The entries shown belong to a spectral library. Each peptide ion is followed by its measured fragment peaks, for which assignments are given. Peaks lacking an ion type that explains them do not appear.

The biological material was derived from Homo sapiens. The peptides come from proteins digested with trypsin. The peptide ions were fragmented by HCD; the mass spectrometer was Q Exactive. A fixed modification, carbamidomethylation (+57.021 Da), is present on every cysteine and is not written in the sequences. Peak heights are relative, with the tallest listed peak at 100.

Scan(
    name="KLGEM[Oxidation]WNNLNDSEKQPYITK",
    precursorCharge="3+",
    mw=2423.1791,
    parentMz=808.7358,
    mz_values=np.array([230.150, 242.186, 248.161, 361.245, 439.261, 475.257, 495.228, 524.311, 528.257, 547.295, 621.361, 666.304, 732.398, 749.425, 761.362, 787.406, 787.734, 803.060, 877.512, 902.433, 925.455, 972.434, 989.453, 1006.567, 1023.478, 1089.023, 1102.530, 1140.049, 1148.557, 1208.611, 1216.589, 1322.658]),
    intensity_values=np.array([7, 4, 67, 11, 8, 6, 18, 5, 5, 9, 61, 5, 24, 6, 7, 49, 100, 55, 18, 10, 21, 6, 30, 7, 9, 17, 9, 8, 18, 17, 8, 24]),
    assignment=["y2-H2O", "b2", "y2", "y3", "y7^2", "PYIT internal", "b8^2", "y4", "WNNL internal", "y9^2", "y5", "b11^2", "y6-NH3", "y6", "b6", "p-CH4SO^3", "p-CH4SO^3 isotope", "p-NH3^3", "y7", "b15^2", "y15^2", "b8-NH3", "b8", "y8", "b17-H2O^2", "b18^2", "b9", "y19-NH3^2", "y19^2", "y10", "b10", "y11"]
)
Confidence: 99%

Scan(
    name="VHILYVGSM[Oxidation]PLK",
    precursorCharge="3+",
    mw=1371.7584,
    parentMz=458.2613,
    mz_values=np.array([237.135, 260.197, 350.219, 357.251, 374.204, 463.303, 504.286, 584.343, 591.316, 598.374, 626.367, 630.329, 648.339, 683.414, 747.407, 1006.526]),
    intensity_values=np.array([38, 13, 62, 52, 11, 55, 11, 73, 20, 22, 71, 13, 100, 10, 18, 11]),
    assignment=["b2", "y2", "b3", "y3", "y7^2", "b4", "y4", "y6-CH4SO", "y5", "a5", "b5", "y6-H2O", "y6", "y7-CH4SO", "y7", "y9-NH3"]
)
Confidence: 99%

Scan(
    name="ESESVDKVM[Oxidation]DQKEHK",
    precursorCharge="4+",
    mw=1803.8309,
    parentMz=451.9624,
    mz_values=np.array([187.108, 189.087, 199.072, 217.082, 244.129, 266.161, 267.109, 284.172, 326.183, 326.676, 328.116, 335.188, 386.871, 395.203, 413.216, 415.147, 425.212, 458.234, 466.220, 483.755, 487.246, 490.235, 506.749, 515.754, 523.262, 530.260, 570.791, 579.799, 605.318, 628.309, 637.315, 652.342, 669.366, 678.340, 686.843, 698.362, 721.356, 730.364, 838.395]),
    intensity_values=np.array([15, 35, 81, 30, 17, 13, 9, 27, 47, 69, 15, 39, 9, 14, 13, 11, 50, 29, 16, 10, 78, 10, 14, 38, 9, 8, 14, 21, 13, 40, 100, 8, 11, 9, 24, 8, 14, 28, 10]),
    assignment=["SV internal", "a2", "b2-H2O", "b2", "DK internal", "y2-H2O", "EH internal", "y2", "y5-H2O^2", "y5-NH3^2", "b3-H2O", "y5^2", "y9^3", "y3-H2O", "y3", "b4-H2O", "y10^3", "y11^3", "y7^2", "y8-CH4SO^2", "y12^3", "DKVM[Oxidation] internal", "y8-H2O^2", "y8^2", "QKEH internal", "y13^3", "y9-H2O^2", "y9^2", "y10-CH4SO^2", "y10-H2O^2", "y10^2", "y5-NH3", "y5", "y11-NH3^2", "y11^2", "y12-CH4SO^2", "y12-H2O^2", "y12^2", "y14^2"]
)
Confidence: 90%

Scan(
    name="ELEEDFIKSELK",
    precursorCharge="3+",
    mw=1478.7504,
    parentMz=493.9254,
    mz_values=np.array([215.139, 225.123, 242.187, 243.133, 260.197, 302.687, 354.166, 356.109, 359.230, 374.119, 392.145, 432.764, 458.266, 476.272, 490.277, 545.793, 554.798, 604.367, 610.314, 619.321, 717.451, 864.519, 979.554]),
    intensity_values=np.array([54, 32, 13, 11, 60, 8, 8, 23, 9, 8, 10, 31, 15, 52, 47, 47, 40, 78, 100, 75, 40, 18, 23]),
    assignment=["a2", "b2-H2O", "y2-H2O", "b2", "y2", "y5^2", "b3-H2O", "EED-H2O internal", "y6^2", "EED internal", "EDF internal", "y7^2", "y4-H2O", "y4", "y8^2", "y9-H2O^2", "y9^2", "y5", "y10-H2O^2", "y10^2", "y6", "y7", "y8"]
)
Confidence: 99%